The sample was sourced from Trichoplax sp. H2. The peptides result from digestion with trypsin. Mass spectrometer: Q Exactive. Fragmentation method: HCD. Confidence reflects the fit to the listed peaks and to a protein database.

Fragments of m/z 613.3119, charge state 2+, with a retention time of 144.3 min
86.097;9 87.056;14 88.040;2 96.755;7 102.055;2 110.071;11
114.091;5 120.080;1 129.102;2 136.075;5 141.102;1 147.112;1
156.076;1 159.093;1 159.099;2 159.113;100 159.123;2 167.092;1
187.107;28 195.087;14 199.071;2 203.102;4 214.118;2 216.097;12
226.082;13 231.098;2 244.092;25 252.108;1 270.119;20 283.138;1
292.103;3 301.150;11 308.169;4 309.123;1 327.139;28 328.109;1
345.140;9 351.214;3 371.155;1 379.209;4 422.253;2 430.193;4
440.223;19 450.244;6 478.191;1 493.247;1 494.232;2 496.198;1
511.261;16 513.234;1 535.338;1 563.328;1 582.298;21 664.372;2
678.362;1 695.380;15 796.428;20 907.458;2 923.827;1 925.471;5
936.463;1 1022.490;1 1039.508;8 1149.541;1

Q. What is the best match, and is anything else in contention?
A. SVNETLAALGHN - 0.99

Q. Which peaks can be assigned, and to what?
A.
mz,ion
86.097,immonium L/I
87.056,immonium N
102.055,immonium E
110.071,immonium H
159.113,a2+
167.092,GH-CO internal
187.107,b2+
195.087,GH internal
203.102,ET-CO internal
214.118,VN internal
216.097,NE-CO internal
226.082,NE-H2O internal
231.098,ET internal
244.092,NE internal
252.108,y2-H2O+
270.119,y2+
283.138,b3-H2O+
301.150,b3+
308.169,LGH internal
327.139,y3+
345.140,NET internal
379.209,ALGH internal
430.193,b4+
440.223,y4+
494.232,y5-NH3+
511.261,y5+
513.234,b5-H2O+
582.298,y6+
678.362,y7-NH3+
695.380,y7+
796.428,y8+
907.458,y9-H2O+
925.471,y9+
1022.490,y10-NH3+
1039.508,y10+

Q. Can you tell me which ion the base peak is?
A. m/z 159.113 is assigned as a2+, that is, the first 2 residues (SV), charge 1+, minus CO.

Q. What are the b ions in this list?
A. b2, b3 and b4.